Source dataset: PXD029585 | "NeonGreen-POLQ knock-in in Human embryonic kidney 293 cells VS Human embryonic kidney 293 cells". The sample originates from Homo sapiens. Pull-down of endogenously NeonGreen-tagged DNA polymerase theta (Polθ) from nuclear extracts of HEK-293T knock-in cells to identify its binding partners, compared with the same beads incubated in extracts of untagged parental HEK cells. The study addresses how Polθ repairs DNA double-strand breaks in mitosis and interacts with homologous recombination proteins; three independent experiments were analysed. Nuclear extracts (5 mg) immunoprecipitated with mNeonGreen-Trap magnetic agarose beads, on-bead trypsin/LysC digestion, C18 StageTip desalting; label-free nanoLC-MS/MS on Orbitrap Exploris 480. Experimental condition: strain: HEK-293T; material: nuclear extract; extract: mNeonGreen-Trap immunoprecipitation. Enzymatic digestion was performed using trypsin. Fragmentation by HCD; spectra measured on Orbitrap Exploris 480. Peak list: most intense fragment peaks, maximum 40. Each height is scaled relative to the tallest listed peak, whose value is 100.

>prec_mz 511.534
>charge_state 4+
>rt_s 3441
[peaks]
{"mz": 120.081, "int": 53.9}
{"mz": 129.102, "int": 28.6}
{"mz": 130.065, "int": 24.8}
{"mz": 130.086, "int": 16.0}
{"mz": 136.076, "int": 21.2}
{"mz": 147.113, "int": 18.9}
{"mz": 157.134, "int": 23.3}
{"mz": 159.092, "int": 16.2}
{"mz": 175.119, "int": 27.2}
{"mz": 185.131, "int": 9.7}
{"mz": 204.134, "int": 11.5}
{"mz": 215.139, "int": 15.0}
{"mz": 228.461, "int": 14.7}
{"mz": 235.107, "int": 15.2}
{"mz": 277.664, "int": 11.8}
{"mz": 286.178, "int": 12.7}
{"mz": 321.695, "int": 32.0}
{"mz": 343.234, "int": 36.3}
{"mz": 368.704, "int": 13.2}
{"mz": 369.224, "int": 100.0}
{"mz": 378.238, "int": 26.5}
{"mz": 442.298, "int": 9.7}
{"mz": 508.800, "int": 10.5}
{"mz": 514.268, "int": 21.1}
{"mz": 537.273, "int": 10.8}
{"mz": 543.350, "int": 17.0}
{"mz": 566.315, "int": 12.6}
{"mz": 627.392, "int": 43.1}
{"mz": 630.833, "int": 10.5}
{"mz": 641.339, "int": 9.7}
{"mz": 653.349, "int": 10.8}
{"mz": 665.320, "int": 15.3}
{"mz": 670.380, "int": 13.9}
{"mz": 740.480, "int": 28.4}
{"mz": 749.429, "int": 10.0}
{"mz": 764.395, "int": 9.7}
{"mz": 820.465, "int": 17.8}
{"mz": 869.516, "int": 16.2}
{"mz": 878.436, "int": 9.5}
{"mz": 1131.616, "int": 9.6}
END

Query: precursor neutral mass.
Subtract 1.00728 from the m/z and multiply the result by 4: 2042.107 Da.

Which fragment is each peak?
y1 +K 147.113
y2 +G 204.134
y6 627.392
y7 +I 740.480
y8 +E 869.516
y9(2+) +F 508.800
y10 +D 1131.616
y10(2+) 566.315
y11(2+) +E 630.833
b5 670.380
b8(2+) +LED 514.268
y1-H2O 129.102
y1-NH3 130.086
b5-NH3 653.349
immonium F 120.081
immonium W 159.092

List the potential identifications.
#1 KRQWALEDFEIGRPLGK, 99%
Apparently also in the isolation window: LEHIDGVNLTVPVK/3 at m/z 511.96, with y3 343.234, y5 543.350, b7 764.395, b8 878.436